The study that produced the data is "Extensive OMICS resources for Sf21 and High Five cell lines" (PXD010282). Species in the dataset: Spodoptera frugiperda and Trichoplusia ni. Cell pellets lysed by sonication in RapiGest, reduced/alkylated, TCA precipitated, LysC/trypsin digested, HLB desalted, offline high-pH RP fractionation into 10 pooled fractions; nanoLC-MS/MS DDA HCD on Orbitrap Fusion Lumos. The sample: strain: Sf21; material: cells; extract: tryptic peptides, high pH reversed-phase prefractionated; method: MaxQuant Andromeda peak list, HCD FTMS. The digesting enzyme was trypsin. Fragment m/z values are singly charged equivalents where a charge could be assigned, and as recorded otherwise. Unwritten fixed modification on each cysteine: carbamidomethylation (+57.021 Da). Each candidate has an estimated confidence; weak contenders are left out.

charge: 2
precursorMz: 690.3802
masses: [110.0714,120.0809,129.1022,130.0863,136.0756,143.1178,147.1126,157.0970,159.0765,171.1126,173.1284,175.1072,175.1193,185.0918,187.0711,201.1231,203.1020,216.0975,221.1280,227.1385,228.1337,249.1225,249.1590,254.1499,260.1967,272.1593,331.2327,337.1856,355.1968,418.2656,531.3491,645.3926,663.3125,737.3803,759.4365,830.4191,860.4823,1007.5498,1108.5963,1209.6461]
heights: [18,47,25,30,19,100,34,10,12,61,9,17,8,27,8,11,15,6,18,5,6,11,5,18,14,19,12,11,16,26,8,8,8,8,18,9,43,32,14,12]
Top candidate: AVTTFTNNLSALK (prob. 99%)
Error: +0.2 ppm; Bond coverage: 11 of 12; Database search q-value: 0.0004; Residues the ladder does not order: A1-V2
Identified fragments:
120.08	F immonium
129.10	y1-H2O
130.09	y1-NH3
143.12	a2
147.11	y1
159.08	int. SA
171.11	b2
173.13	int. VT-CO
175.11	int. TT-CO
185.09	int. TT-H2O
201.12	int. VT
203.10	int. TT
216.10	int. TN
221.13	int. TF-CO
228.13	int. NL
249.12	int. TF
254.15	b3-H2O
260.20	y2
272.16	b3
331.23	y3
355.20	b4-H2O
418.27	y4
531.35	y5
645.39	y6
759.44	y7
860.48	y8
1007.55	y9
1108.60	y10
1209.65	y11